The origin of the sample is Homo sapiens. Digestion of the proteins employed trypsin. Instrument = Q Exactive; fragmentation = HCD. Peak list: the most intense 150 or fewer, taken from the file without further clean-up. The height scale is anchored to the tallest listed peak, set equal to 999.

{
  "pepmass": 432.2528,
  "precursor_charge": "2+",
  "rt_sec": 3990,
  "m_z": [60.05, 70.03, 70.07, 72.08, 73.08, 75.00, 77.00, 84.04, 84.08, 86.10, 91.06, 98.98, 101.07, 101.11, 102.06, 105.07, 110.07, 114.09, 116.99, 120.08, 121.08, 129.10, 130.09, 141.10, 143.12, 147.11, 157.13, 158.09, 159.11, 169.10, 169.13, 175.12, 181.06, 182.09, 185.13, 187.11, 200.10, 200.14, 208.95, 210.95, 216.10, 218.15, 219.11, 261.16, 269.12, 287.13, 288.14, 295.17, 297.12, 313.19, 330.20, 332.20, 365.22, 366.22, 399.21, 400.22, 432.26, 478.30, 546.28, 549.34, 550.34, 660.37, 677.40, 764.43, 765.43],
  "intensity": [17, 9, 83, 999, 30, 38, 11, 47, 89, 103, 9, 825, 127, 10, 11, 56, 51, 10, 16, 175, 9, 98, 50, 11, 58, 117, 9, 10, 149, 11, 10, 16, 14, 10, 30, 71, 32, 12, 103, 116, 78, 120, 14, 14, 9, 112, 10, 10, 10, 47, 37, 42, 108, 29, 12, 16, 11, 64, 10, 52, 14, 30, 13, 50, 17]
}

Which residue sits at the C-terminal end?
Lysine, K.

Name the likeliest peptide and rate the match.
1. VSQALFAK (99%)

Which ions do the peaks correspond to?
60.05 (immonium S) | 72.08 (immonium V) | 73.08 (immonium V isotope) | 84.04 (immonium Q-17) | 84.08 (immonium K-17) | 86.10 (immonium L/I) | 101.07 (immonium Q) | 101.11 (immonium K) | 120.08 (immonium F) | 121.08 (immonium F isotope) | 129.10 (y1-18) | 130.09 (y1-17) | 147.11 (y1) | 157.13 (int AL-28) | 159.11 (a2) | 169.10 (b2-18) | 185.13 (int AL) | 187.11 (b2) | 200.10 (int QA) | 200.14 (y2-18) | 216.10 (int SQ) | 218.15 (y2) | 219.11 (int FA) | 261.16 (int LF) | 269.12 (int SQA-18) | 287.13 (int SQA) | 288.14 (int SQA isotope) | 313.19 (int QAL) | 332.20 (int ALF) | 365.22 (y3) | 366.22 (y3 isotope) | 400.22 (int SQAL) | 478.30 (y4) | 549.34 (y5) | 550.34 (y5 isotope) | 660.37 (y6-17) | 677.40 (y6) | 764.43 (y7) | 765.43 (y7 isotope)

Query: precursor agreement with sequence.
The m/z should be 432.2529 in theory, so the error is -0.2 ppm.

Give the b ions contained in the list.
b2.

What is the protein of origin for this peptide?
DNA-binding protein SATB1 (SATB1, Q01826), residues 511 to 518 (shared; other genes: 1).

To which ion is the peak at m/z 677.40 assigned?
What appears at m/z 677.40 is y6, namely the last 6 residues (QALFAK), charge 1+.